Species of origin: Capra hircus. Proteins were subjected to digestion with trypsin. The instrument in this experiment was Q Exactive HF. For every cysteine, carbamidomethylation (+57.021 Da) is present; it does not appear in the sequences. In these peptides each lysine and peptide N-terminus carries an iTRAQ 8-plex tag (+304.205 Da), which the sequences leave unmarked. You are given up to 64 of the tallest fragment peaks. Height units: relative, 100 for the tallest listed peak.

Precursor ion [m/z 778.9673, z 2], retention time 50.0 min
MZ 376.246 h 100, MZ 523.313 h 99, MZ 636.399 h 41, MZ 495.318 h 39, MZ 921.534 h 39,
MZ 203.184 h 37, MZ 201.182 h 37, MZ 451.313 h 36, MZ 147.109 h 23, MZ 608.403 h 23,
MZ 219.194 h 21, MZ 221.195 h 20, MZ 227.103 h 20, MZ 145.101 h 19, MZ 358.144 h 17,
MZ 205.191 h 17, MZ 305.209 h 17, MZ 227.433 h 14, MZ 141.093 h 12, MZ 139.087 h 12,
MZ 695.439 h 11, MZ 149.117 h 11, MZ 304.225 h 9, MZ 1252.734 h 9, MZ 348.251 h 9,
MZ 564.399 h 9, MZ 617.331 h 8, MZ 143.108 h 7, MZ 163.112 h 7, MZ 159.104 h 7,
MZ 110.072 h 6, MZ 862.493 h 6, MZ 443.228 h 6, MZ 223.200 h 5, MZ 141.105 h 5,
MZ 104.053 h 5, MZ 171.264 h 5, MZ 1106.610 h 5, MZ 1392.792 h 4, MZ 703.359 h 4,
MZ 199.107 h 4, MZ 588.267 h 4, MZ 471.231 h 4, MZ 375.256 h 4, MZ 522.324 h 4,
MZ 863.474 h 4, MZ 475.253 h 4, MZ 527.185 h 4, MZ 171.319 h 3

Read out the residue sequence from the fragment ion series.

With a charge of 2+, the precursor at m/z 778.9673 amounts to 1555.920 Da as a neutral molecule.

For the y series, read from the C-terminus and start from water plus a proton (19.018):
y1 451.313: +432.295 = K(+304.21)
y2 564.399: +113.086 = L/I
y3 695.439: +131.040 = M
y5 921.534: +226.095 = possibly E + P
Between the last y ion and the whole peptide (MH+): 635.39 = unidentified residues

Reading from the N-terminal end, the b series starts at a proton (1.007):
b1 376.246: +375.239 = A with the terminal +304.21
b2 523.313: +147.067 = F
b3 636.399: +113.086 = L/I
b5 862.493: +226.094 = possibly E + P
b7 1106.610: +244.117 = possibly F + P, or L/I + M
Whole peptide (MH+, less water) minus the last b ion: 432.31 = K(+304.21)

Result: AFL[226.094 Da]MLK, incomplete where a mass is shown. Each L may be isoleucine.

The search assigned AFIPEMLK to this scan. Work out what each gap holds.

PE accounts for the 226.094 gap (calc. 226.095).
Calculated mass 1555.926 Da; observed 1555.920 Da.

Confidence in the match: 99%
Ion assignments: 104.053 -> immonium M; 199.107 -> internal PE-CO; 227.103 -> internal PE; 305.209 -> tag ion; 348.251 -> a1; 358.144 -> internal PEM; 376.246 -> b1; 451.313 -> y1; 495.318 -> a2; 523.313 -> b2; 564.399 -> y2; 608.403 -> a3; 636.399 -> b3; 695.439 -> y3; 862.493 -> b5; 921.534 -> y5; 1106.610 -> b7